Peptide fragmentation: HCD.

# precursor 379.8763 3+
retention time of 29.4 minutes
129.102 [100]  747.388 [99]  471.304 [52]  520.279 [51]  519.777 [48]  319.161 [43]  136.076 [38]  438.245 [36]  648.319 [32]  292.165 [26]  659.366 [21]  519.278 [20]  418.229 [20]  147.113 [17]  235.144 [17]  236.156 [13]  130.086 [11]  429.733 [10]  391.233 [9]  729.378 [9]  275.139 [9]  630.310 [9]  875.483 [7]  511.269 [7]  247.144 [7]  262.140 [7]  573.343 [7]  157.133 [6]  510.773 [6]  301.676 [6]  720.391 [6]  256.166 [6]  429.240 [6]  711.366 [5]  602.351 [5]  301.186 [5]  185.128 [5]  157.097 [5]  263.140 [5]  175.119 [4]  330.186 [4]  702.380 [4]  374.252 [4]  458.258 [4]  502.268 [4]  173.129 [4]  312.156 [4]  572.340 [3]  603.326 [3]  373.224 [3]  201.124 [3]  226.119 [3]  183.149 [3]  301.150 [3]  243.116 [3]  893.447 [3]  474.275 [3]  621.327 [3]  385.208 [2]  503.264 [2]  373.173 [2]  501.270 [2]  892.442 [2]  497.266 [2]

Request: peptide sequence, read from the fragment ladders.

With a charge of 3+, the precursor at m/z 379.8763 amounts to 1136.607 Da as a neutral molecule.

From the C-terminus, the y series, with water plus one proton (19.018) as its origin:
y1 147.113: +128.095 = K
y2 262.140: +115.027 = D
y3 319.161: +57.021 = G
y4 418.229: +99.068 = V
y5 519.278: +101.049 = T
y6 648.319: +129.041 = E
y7 747.388: +99.069 = V
y8 875.483: +128.095 = K
Step from the final y ion to the whole peptide (MH+): 262.13 = possibly V + Y (order not shown)

The b ions, taken from the N-terminus, build up from a proton (1.007):
b2 263.140: +262.133 = possibly V + Y (order not shown)
b3 391.233: +128.093 = K
b 720.391: +329.158 = an unresolved gap

From these steps alone: <262.133>KVETVGDK.

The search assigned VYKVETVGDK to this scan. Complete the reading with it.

Gap 262.133 -> VY (262.132)
Calculated mass 1136.608 Da; observed 1136.607 Da.

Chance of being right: 99%
Marked peaks:
m/z 129.102: y1-H2O
m/z 747.388: y7
m/z 520.279: int. YKVE
m/z 519.777: y9++
m/z 319.161: y3
m/z 136.076: Y immonium
m/z 438.245: y8++
m/z 648.319: y6
m/z 292.165: int. YK
m/z 519.278: y5
m/z 418.229: y4
m/z 147.113: y1
m/z 235.144: a2
m/z 130.086: y1-NH3
m/z 391.233: b3
m/z 729.378: y7-H2O
m/z 630.310: y6-H2O
m/z 875.483: y8
m/z 511.269: y9-H2O++ iso1
m/z 262.140: y2
m/z 510.773: y9-H2O++
m/z 720.391: b6
m/z 429.240: y8-H2O++
m/z 157.097: int. VG
m/z 263.140: b2
m/z 702.380: b6-H2O
m/z 458.258: int. KVET
m/z 173.129: int. TV-CO
m/z 373.224: b3-H2O
m/z 201.124: int. TV
m/z 301.150: y3-H2O
m/z 373.173: int. TVGD
m/z 501.270: y5-H2O